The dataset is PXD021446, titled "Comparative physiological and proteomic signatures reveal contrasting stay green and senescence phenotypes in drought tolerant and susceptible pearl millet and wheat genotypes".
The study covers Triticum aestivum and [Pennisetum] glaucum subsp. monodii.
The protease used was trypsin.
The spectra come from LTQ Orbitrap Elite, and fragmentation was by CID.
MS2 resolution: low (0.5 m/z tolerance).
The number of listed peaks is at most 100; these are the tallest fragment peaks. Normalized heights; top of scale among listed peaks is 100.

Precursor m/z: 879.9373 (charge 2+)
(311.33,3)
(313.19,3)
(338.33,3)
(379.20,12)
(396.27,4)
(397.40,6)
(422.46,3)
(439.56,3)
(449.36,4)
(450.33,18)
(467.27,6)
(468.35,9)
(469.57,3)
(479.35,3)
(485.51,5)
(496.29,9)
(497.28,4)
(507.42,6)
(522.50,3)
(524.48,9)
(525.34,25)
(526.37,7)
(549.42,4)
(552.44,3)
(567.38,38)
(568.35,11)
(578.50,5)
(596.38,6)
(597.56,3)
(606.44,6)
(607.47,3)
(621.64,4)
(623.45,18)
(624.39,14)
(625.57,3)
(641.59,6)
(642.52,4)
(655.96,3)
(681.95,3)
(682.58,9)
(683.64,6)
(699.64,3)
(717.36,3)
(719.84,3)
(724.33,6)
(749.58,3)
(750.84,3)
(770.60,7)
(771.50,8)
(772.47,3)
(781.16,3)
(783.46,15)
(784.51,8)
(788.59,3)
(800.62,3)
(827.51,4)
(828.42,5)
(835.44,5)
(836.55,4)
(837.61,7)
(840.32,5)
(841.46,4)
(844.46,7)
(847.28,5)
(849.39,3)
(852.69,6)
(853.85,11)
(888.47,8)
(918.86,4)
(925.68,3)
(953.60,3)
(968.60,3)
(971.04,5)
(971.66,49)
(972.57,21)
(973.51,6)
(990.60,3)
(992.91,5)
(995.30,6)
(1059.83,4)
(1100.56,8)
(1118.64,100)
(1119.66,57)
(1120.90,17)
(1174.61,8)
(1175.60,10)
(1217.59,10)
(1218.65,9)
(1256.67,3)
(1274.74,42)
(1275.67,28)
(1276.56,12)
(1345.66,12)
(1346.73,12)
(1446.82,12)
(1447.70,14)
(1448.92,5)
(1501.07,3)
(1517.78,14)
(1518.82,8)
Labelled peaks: {"338.33": "y2 +YR", "496.29": "y4 +GT", "567.38": "y5 +A", "682.58": "y6 +D", "783.46": "y7 +T", "971.66": "y9 +TS", "1118.64": "y10 +F", "1217.59": "y11 +V", "1274.74": "y12 +G", "1345.66": "y13 +A", "1446.82": "y14 +T", "1517.78": "y15 +A", "313.19": "b3 +QLA", "641.59": "b7", "788.59": "b8 +F", "479.35": "y4-NH3", "549.42": "y5-H2O", "953.60": "y9-H2O", "1100.56": "y10-H2O", "1256.67": "y12-H2O", "396.27": "b4-H2O", "397.40": "b4-NH3", "467.27": "b5-H2O", "468.35": "b5-NH3", "524.48": "b6-H2O", "525.34": "b6-NH3", "623.45": "b7-H2O", "770.60": "b8-H2O", "771.50": "b8-NH3", "1174.61": "b12-H2O", "1175.60": "b12-NH3", "497.28": "y4 M+1", "526.37": "b6-NH3 M+1", "568.35": "y5 M+1", "772.47": "b8-NH3 M+1", "784.51": "y7 M+1", "972.57": "y9 M+1", "1119.66": "y10 M+1", "1218.65": "y11 M+1", "1275.67": "y12 M+1", "1346.73": "y13 M+1", "1518.82": "y15 M+1"}
Peptide call: QLATAGVFTSTDAGTYR [secure]
Mods: none; Elemental formula: C76H119N21O27; Calculated monoisotopic mass: 1757.8584 Da; Precursor error: +0.9 ppm; Explained intensity: 67%; Bonds covered: 12 of 16; Measured neutral mass: 1757.860 Da; Order not shown by the fragments: Q1-L2, T9-S10, G14-T15, Y16-R17